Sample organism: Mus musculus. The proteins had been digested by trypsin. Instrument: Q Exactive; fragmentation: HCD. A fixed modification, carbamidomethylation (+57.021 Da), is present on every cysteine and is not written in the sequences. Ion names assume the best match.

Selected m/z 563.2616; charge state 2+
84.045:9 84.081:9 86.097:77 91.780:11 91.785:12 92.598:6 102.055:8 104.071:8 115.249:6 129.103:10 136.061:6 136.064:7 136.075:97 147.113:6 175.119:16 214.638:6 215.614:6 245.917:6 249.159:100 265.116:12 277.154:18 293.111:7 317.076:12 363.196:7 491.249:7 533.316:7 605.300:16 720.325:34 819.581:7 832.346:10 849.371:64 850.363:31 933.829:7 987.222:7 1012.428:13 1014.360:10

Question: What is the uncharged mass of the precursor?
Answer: Neutral mass: 1124.509 Da; formula: (m/z − 1.00728) × 2.

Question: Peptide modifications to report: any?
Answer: No.

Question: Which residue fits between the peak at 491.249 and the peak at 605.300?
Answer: The separation is 114.051, consistent with asparagine (N) at residue mass 114.043.

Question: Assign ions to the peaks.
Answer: y1 at 175.119, y3 at 363.196, y4 at 491.249, y5 at 605.300, y6 at 720.325, y7 at 849.371, y8 at 1012.428, b2 at 277.154, y7-NH3 at 832.346, a2 at 249.159, int YE-CO at 265.116, int YE at 293.111, imm E-H2O at 84.045, imm L/I at 86.097, imm E at 102.055, imm Y at 136.075

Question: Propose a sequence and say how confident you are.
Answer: LYEDNQTSR (very high)

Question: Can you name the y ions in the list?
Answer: y1, y3, y4, y5, y6, y7 and y8.

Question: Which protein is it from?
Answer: Guanine nucleotide-binding protein G(z) subunit alpha (Gnaz, O70443), residues 235 to 243.

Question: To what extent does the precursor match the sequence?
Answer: -1.0 ppm, based on a calculated m/z of 563.2622.